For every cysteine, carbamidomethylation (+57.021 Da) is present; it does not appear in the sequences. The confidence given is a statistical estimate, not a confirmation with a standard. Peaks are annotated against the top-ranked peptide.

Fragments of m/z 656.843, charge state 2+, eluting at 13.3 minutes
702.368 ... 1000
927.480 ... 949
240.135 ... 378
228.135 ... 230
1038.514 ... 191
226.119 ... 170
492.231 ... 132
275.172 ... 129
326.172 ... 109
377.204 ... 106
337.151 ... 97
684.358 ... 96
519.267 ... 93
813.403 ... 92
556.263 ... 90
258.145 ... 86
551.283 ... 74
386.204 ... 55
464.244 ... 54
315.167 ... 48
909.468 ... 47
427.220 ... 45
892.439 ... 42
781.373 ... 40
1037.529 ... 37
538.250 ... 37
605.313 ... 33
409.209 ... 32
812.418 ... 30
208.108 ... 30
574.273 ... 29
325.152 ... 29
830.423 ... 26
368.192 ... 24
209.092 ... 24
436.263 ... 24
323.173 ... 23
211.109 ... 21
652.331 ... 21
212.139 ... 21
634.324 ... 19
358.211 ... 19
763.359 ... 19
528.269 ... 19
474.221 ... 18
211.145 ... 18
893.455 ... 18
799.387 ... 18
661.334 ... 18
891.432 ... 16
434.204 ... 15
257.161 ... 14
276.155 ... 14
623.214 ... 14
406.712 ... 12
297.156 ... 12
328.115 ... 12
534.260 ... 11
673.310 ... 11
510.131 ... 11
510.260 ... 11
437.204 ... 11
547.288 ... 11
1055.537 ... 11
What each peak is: 211.145 = internal PL, 226.119 = internal QP, 228.135 = internal VQ, 240.135 = b3-H2O, 258.145 = b3, 276.155 = y2, 297.156 = internal SVQ-H2O, 315.167 = internal SVQ, 323.173 = internal PQP, 326.172 = internal PLD, 358.211 = a4, 368.192 = b4-H2O, 377.204 = y3, 386.204 = b4, 406.712 = y7-H2O++, 427.220 = internal PLDT, 464.244 = y8++, 474.221 = y4-H2O, 492.231 = y4, 519.267 = y9-H2O++, 528.269 = y9++, 551.283 = internal PQPLD, 556.263 = internal PLDTE, 605.313 = y5, 652.331 = internal PQPLDT, 684.358 = y6-H2O, 702.368 = y6, 812.418 = y7-H2O, 813.403 = y7-NH3, 830.423 = y7, 909.468 = y8-H2O, 927.480 = y8, 1037.529 = b10, 1038.514 = y9-NH3, 1055.537 = y9
Match: ASVQPQPLDTEK, 99%
Modified residues: none
Elemental formula: C56H93N15O21
Theoretical neutral mass: 1311.6670 Da
Explained intensity: 85%
Protein match: Malic enzyme (LOC113518815, A0A6J1WUN0)
Order not fixed by the main ion series: A1-V3, E11-K12

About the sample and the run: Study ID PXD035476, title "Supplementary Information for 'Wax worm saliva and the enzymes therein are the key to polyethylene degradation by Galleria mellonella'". Material from Galleria mellonella was analysed. Recorded for this sample: material: saliva; time: larva; medium: beeswax. Proteins were cut into peptides with trypsin. The instrument in this experiment was Q Exactive HF.